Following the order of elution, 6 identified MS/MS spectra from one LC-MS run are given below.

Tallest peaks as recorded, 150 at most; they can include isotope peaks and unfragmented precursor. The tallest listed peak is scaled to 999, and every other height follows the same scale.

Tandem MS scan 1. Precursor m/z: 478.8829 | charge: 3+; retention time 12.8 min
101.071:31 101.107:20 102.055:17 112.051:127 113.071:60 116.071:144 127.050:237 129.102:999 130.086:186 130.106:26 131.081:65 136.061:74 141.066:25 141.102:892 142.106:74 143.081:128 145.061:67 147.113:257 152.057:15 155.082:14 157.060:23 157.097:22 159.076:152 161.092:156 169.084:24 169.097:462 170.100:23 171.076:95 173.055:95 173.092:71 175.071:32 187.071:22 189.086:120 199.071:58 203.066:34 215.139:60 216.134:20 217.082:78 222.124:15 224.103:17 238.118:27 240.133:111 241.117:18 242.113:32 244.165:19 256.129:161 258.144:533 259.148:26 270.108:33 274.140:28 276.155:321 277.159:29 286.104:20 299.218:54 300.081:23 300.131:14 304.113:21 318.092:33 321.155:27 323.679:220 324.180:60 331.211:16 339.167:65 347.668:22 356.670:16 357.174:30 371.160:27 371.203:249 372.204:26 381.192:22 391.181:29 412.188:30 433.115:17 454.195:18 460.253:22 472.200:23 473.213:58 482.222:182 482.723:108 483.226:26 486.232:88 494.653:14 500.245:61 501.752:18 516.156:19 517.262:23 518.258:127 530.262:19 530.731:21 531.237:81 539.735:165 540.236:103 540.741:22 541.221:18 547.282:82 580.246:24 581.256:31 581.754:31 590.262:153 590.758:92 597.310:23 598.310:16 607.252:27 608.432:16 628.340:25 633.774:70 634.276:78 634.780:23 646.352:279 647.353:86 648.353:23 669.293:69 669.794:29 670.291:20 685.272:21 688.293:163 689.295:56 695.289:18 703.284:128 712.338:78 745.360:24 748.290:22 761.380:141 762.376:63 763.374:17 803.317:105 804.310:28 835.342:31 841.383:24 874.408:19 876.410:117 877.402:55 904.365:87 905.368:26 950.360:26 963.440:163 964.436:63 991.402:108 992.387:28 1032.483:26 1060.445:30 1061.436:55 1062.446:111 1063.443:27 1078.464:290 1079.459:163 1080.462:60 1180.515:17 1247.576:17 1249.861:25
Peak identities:
mz,ion
147.113,y1+ +K
276.155,y2+ +E
391.181,y3+ +D
547.282,y4+ +R
646.352,y5+ +V
323.679,y5++
761.380,y6+ +D
381.192,y6++
876.410,y7+ +D
963.440,y8+ +S
482.222,y8++
1078.464,y9+ +N(deam)
539.735,y9++
590.262,y10++ +T
633.774,y11++ +S
669.293,y12++ +A
169.097,b2+ +PA
256.129,b3+ +S
357.174,b4+ +T
472.200,b5+ +N(deam)
580.246,b11++
129.102,y1-H2O+
130.086,y1-NH3+
258.144,y2-H2O+
628.340,y5-H2O+
1060.445,y9-H2O+
1061.436,y9-NH3+
530.731,y9-H2O++
581.256,y10-H2O++
238.118,b3-H2O+
339.167,b4-H2O+
454.195,b5-H2O+
541.221,b6-H2O+
141.102,a2+
131.081,int AS-CO
141.066,int AS-H2O
159.076,int AS
161.092,int ST-CO
171.076,int ST-H2O
175.071,int N(deam)S-CO
189.086,int ST
199.071,int TN(deam)-H2O
203.066,int N(deam)S
217.082,int TN(deam)
286.104,int STN(deam)-H2O
300.081,int N(deam)SD-H2O
304.113,int STN(deam)
318.092,int N(deam)SD
371.203,int DVR
486.232,int DDVR
500.245,int VRDE
101.107,Imm-K
102.055,Imm-E
130.106,y1-H2O+ isotope
142.106,a2+ isotope
170.100,b2+ isotope
259.148,y2-H2O+ isotope
277.159,y2+ isotope
324.180,y5++ isotope
372.204,int DVR isotope
482.723,y8++ isotope
483.226,y8++ 2nd isotope
540.236,y9++ isotope
540.741,y9++ 2nd isotope
581.754,y10-H2O++ isotope
590.758,y10++ isotope
634.276,y11++ isotope
634.780,y11++ 2nd isotope
647.353,y5+ isotope
648.353,y5+ 2nd isotope
669.794,y12++ isotope
670.291,y12++ 2nd isotope
964.436,y8+ isotope
1079.459,y9+ isotope
1080.462,y9+ 2nd isotope
Sequences that fit:
1. PASTN(deam)SDDVRDEK (confident)
Calculated mass: 1433.6270 Da
Error: -0.1 ppm

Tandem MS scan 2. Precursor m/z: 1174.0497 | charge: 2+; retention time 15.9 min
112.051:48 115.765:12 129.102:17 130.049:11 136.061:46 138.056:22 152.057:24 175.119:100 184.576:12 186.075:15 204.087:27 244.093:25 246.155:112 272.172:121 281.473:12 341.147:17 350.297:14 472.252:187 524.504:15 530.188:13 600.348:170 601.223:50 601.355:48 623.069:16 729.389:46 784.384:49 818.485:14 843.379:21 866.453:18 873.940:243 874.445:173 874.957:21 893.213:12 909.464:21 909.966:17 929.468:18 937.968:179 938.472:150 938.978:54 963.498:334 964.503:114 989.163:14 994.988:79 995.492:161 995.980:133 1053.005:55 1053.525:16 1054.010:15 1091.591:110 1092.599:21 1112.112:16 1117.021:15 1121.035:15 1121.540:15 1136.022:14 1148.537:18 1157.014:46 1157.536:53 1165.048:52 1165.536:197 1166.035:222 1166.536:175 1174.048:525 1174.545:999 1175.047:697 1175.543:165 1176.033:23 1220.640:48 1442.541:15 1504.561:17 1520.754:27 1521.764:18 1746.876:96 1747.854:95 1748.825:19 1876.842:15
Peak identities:
mz,ion
175.119,y1+ +R
246.155,y2+ +A
472.252,y4+ +PE
600.348,y5+ +K
729.389,y6+ +E
866.453,y7+ +H
963.498,y8+ +P
1091.591,y9+ +K
1220.640,y10+ +E
1520.754,y13+ +NSV
1746.876,y15+ +PE
873.940,y15++
909.464,y16++ +A
937.968,y17++ +G
994.988,y18++ +N
1117.021,y20++ +ED
244.093,b2+ +NE
530.188,b5+ +DNG
601.223,b6+ +A
929.468,y17-NH3++
1165.048,parent-H2O++
1165.536,parent-NH3++
1174.048,parent++
341.147,int PEN
601.355,y5+ isotope
874.445,y15++ isotope
909.966,y16++ isotope
938.472,y17++ isotope
938.978,y17++ 2nd isotope
964.503,y8+ isotope
995.492,y18++ isotope
1092.599,y9+ isotope
1166.035,parent-NH3++ isotope
1166.536,parent-NH3++ 2nd isotope
1174.545,parent++ isotope
1175.047,parent++ 2nd isotope
1175.543,parent++ 3rd isotope
1521.764,y13+ isotope
Sequences that fit:
1. NEDNGAPENSVEKPHEKPEAR (confident)
Calculated mass: 2346.0836 Da
Error: +0.5 ppm

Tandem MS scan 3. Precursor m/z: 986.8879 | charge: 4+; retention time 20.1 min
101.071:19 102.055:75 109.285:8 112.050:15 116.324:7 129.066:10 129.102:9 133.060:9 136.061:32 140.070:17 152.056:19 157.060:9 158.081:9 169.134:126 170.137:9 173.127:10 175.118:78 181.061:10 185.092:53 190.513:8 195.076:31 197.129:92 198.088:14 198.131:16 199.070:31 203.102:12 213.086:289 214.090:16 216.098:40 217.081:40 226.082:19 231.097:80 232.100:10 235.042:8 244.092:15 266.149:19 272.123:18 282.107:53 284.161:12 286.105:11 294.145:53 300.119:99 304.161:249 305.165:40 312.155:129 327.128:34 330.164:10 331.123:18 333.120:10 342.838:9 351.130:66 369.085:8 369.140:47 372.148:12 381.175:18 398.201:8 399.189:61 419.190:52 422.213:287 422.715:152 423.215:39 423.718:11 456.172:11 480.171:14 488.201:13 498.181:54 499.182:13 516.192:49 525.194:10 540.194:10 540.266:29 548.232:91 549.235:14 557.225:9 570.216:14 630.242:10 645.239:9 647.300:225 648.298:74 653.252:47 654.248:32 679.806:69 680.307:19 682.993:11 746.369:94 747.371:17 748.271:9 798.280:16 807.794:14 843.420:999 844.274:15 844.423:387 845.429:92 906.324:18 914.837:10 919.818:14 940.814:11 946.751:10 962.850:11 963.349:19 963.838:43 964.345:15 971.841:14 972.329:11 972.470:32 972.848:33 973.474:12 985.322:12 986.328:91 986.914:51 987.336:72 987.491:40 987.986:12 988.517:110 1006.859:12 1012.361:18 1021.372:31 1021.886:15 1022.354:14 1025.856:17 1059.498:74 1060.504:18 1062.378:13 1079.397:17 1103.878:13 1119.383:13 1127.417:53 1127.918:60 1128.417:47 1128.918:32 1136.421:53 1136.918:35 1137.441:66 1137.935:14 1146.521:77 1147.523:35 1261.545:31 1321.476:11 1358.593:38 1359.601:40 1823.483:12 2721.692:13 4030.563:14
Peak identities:
mz,ion
175.118,y1+ +R
304.161,y2+ +E
419.190,y3+ +D
548.232,y4+ +E
647.300,y5+ +V
746.369,y6+ +V
843.420,y7+ +P
422.213,y7++
972.470,y8+ +E
1059.498,y9+ +S
1146.521,y10+ +S
1261.545,y11+ +D
1358.593,y12+ +P
679.806,y12++
169.134,int PV-CO
185.092,int PD-CO
197.129,int PV
198.088,int SQ-H2O
199.070,int SE-H2O
203.102,int ET-CO
213.086,int PD
216.098,int SQ
217.081,int SE
231.097,int ET
244.092,int QD
282.107,int PDS-H2O
300.119,int PDS
312.155,int ETV-H2O
327.128,int NPD
330.164,int ETV
331.123,int SQD
372.148,int QEN
456.172,int ENPD
516.192,int PDSSE
540.266,int PVVED
101.071,Imm-Q
102.055,Imm-E
170.137,int PV-CO isotope
198.131,int PV isotope
214.090,int PD isotope
232.100,int ET isotope
305.165,y2+ isotope
422.715,y7++ isotope
423.215,y7++ 2nd isotope
423.718,y7++ 3rd isotope
549.235,y4+ isotope
648.298,y5+ isotope
680.307,y12++ isotope
747.371,y6+ isotope
844.423,y7+ isotope
845.429,y7+ 2nd isotope
973.474,y8+ isotope
1060.504,y9+ isotope
1147.523,y10+ isotope
1359.601,y12+ isotope
Sequences that fit:
1. (ac)-EETVSQDC(cam)NQDMEEMMSEQENPDSSEPVVEDER (fairly confident)
Calculated mass: 3943.5136 Da
Error: +2.3 ppm

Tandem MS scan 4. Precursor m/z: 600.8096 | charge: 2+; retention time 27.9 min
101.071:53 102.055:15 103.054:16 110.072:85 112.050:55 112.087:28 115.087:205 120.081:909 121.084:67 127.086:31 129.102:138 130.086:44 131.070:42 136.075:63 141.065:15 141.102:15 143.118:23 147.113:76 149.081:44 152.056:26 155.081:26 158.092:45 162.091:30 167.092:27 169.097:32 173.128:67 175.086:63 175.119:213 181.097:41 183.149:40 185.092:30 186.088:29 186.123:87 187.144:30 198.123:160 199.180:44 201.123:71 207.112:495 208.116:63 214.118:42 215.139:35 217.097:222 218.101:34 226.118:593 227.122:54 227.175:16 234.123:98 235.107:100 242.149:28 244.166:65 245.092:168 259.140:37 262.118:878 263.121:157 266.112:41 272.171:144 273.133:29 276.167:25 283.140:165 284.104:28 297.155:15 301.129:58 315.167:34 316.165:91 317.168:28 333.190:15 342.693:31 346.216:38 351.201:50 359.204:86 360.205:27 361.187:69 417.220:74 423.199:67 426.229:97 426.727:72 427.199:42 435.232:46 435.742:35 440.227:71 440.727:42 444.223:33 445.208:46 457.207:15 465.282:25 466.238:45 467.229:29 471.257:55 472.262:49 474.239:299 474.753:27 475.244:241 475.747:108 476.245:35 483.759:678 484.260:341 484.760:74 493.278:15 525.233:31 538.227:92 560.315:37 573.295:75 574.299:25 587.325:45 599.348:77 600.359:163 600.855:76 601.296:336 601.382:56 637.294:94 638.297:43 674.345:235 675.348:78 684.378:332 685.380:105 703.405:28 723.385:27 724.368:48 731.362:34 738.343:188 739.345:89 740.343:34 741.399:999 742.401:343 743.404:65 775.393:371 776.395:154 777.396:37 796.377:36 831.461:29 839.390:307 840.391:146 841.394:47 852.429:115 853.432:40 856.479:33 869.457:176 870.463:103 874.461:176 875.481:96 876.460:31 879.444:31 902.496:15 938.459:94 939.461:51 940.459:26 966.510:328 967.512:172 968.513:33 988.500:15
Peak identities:
mz,ion
175.119,y1+ +R
417.220,y4+ +GAN
474.239,y5+ +G
587.325,y6+ +I
684.378,y7+ +P
342.693,y7++
741.399,y8+ +G
869.457,y9+ +Q
435.232,y9++
966.510,y10+ +P
483.759,y10++
235.107,b2+ +SF
158.092,y1-NH3+
724.368,y8-NH3+
852.429,y9-NH3+
217.097,b2-H2O+
207.112,a2+
127.086,int GP-CO
155.081,int GP
186.088,int QG
198.123,int PQ-CO
226.118,int PQ
283.140,int PQG
493.278,int PQGPI
101.071,Imm-Q
112.087,Imm-R-NH3
120.081,Imm-F
121.084,Imm-F isotope
208.116,a2+ isotope
218.101,b2-H2O+ isotope
227.122,int PQ isotope
484.260,y10++ isotope
484.760,y10++ 2nd isotope
685.380,y7+ isotope
742.401,y8+ isotope
743.404,y8+ 2nd isotope
853.432,y9-NH3+ isotope
870.463,y9+ isotope
967.512,y10+ isotope
968.513,y10+ 2nd isotope
Sequences that fit:
1. SFPQGPIGGANR (confident)
Calculated mass: 1199.6047 Da
Error: -0.1 ppm

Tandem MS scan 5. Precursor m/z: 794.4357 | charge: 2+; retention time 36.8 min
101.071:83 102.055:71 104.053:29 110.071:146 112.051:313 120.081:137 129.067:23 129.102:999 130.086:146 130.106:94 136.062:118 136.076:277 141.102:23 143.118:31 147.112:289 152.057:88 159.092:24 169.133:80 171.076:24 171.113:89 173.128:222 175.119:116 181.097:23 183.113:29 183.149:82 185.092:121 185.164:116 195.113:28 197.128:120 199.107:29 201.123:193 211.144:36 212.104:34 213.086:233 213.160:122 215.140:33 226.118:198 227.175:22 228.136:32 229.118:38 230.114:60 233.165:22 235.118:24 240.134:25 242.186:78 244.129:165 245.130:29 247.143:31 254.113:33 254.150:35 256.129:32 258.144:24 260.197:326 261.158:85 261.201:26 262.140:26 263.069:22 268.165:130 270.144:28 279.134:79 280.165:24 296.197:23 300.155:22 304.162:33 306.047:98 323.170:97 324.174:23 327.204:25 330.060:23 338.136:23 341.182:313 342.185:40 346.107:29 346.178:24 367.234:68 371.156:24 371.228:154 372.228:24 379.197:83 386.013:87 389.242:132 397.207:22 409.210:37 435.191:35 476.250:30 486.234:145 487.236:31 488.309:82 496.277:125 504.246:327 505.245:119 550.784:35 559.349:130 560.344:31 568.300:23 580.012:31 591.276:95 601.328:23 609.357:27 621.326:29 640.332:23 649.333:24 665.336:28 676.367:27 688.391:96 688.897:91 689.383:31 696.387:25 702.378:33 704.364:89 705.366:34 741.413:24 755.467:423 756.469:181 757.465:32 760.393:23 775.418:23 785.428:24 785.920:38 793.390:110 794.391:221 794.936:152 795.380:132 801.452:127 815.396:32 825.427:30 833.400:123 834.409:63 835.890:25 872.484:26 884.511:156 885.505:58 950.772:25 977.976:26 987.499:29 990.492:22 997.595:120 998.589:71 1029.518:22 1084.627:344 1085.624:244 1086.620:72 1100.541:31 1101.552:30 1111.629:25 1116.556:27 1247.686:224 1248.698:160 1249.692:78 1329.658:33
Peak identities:
mz,ion
147.112,y1+ +K
260.197,y2+ +L
389.242,y3+ +E
488.309,y4+ +V
559.349,y5+ +A
755.467,y7+ +PV
884.511,y8+ +E
997.595,y9+ +L
1084.627,y10+ +S
1247.686,y11+ +Y
688.391,y12++ +K
213.086,b2+ +PD
341.182,b3+ +K
504.246,b4+ +Y
591.276,b5+ +S
704.364,b6+ +L
833.400,b7+ +E
1029.518,b9+ +PV
550.784,b10++ +A
129.102,y1-H2O+
130.086,y1-NH3+
242.186,y2-H2O+
371.228,y3-H2O+
323.170,b3-H2O+
486.234,b4-H2O+
815.396,b7-H2O+
185.092,a2+
476.250,a4+
676.367,a6+
785.428,parent-H2O++
785.920,parent-NH3++
143.118,int VA-CO
169.133,int PV-CO
171.113,int VA
173.128,int SL-CO
183.113,int SL-H2O
197.128,int PV
201.123,int SL
229.118,int VE
244.129,int DK
268.165,int PVA
300.155,int AVE
367.234,int PVAV
379.197,int KYS
397.207,int EPVA
496.277,int PVAVE
609.357,int PVAVEL
102.055,Imm-E
136.076,Imm-Y
130.106,y1-H2O+ isotope
245.130,int DK isotope
261.201,y2+ isotope
324.174,b3-H2O+ isotope
342.185,b3+ isotope
372.228,y3-H2O+ isotope
487.236,b4-H2O+ isotope
505.245,b4+ isotope
688.897,y12++ isotope
705.366,b6+ isotope
756.469,y7+ isotope
757.465,y7+ 2nd isotope
834.409,b7+ isotope
1085.624,y10+ isotope
1086.620,y10+ 2nd isotope
1248.698,y11+ isotope
1249.692,y11+ 2nd isotope
Sequences that fit:
1. PDKYSLEPVAVELK (confident)
Calculated mass: 1586.8556 Da
Error: +0.8 ppm

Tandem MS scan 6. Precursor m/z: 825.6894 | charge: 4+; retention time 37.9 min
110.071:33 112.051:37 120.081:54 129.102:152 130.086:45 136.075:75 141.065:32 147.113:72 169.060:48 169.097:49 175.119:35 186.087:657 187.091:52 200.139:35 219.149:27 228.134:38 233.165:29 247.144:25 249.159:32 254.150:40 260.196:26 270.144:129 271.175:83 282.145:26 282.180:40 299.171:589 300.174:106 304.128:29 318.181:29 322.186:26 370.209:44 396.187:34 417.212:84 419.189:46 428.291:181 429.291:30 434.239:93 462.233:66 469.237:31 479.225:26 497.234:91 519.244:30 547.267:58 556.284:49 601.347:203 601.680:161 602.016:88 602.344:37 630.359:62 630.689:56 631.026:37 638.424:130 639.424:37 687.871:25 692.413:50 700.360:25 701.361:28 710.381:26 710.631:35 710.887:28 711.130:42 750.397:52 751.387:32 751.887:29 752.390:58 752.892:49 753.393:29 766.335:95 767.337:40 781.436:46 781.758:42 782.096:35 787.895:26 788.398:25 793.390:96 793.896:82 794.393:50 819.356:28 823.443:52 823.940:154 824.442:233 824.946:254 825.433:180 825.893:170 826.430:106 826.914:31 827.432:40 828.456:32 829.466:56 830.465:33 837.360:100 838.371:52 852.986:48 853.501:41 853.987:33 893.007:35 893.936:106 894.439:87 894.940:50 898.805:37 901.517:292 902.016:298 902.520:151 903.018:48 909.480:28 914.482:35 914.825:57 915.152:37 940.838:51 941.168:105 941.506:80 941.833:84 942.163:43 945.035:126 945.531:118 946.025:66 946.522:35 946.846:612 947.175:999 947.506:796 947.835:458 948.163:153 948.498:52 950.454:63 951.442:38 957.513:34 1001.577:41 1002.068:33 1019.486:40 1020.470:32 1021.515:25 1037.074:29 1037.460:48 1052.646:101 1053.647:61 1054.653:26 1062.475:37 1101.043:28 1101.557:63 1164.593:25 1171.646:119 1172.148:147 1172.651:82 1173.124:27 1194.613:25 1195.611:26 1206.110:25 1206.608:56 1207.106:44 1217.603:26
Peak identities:
mz,ion
147.113,y1+ +K
260.196,y2+ +L
428.291,y4+ +PA
638.424,y6+ +PL
1052.646,y10+
852.986,y17++
901.517,y18++ +P
601.347,y18+++
945.035,y19++ +S
630.359,y19+++
1001.577,y20++ +L
1171.646,y24++
781.436,y24+++
914.482,y28+++
946.846,y29+++ +P
186.087,b2+ +AN
299.171,b3+ +L
462.233,b4+ +Y
129.102,y1-H2O+
130.086,y1-NH3+
893.007,y18-NH3++
169.060,b2-NH3+
282.145,b3-NH3+
271.175,a3+
434.239,a4+
169.097,int PA
200.139,int NL-CO
228.134,int NL
282.180,int LPA
396.187,int PPSN
497.234,int PPSNT
136.075,Imm-Y
187.091,b2+ isotope
300.174,b3+ isotope
429.291,y4+ isotope
601.680,y18+++ isotope
602.016,y18+++ 2nd isotope
630.689,y19+++ isotope
631.026,y19+++ 2nd isotope
639.424,y6+ isotope
902.016,y18++ isotope
902.520,y18++ 2nd isotope
903.018,y18++ 3rd isotope
914.825,y28+++ isotope
915.152,y28+++ 2nd isotope
945.531,y19++ isotope
946.025,y19++ 2nd isotope
946.522,y19++ 3rd isotope
947.175,y29+++ isotope
947.506,y29+++ 2nd isotope
947.835,y29+++ 3rd isotope
1053.647,y10+ isotope
1054.653,y10+ 2nd isotope
1172.148,y24++ isotope
1172.651,y24++ 2nd isotope
Sequences that fit:
1. ANLYPPSNTPGDALSPGGGLRPN(deam)GQTKPLPALK (fairly confident)
Calculated mass: 3298.7310 Da
Error: -0.8 ppm

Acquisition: Species of origin: Homo sapiens. How were the ions fragmented? By HCD.